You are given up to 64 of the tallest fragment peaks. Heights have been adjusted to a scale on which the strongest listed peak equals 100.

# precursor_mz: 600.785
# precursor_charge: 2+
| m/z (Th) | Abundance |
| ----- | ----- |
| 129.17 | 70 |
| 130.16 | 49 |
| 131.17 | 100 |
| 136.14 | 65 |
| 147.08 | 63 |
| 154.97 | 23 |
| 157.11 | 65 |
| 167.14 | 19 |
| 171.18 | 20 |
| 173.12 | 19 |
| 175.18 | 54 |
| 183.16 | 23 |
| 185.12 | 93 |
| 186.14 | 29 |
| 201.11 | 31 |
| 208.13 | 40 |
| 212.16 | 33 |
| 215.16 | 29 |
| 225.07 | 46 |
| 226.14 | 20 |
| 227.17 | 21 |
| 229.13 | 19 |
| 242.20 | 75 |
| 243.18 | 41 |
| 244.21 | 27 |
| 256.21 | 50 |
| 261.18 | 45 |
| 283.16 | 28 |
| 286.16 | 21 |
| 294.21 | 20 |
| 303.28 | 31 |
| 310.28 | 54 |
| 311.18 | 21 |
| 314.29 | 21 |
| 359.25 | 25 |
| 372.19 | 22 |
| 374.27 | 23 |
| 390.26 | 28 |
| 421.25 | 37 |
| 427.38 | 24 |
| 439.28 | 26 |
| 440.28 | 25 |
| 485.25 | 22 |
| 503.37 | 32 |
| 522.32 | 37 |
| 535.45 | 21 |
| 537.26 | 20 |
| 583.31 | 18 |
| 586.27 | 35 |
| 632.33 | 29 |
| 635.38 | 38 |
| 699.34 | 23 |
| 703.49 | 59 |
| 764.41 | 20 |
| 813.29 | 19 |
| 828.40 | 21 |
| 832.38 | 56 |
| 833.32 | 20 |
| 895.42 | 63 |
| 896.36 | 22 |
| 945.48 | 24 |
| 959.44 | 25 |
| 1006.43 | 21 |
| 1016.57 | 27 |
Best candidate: LQMELM[Oxidation]EYK (99%)
Formula: C52H85N11O17S2
Monoisotopic mass: 1199.5566 Da
Intensity explained: 24%
Peak identities: y(1)-H2O = 129.17, Imm-Y = 136.14, y(1) = 147.08, b(2)-NH3 = 225.07, b(2) = 242.20, y(2) = 310.28, y(3) = 439.28, b(4)-NH3 = 485.25, y(4) = 586.27, y(5) = 699.34, y(6) = 828.40, y(7) = 959.44

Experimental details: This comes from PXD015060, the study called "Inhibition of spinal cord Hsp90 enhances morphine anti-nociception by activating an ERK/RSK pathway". Sample organism: Mus musculus. Instrument of acquisition: Orbitrap Fusion Lumos. Fragment m/z values are accurate only to about 0.5.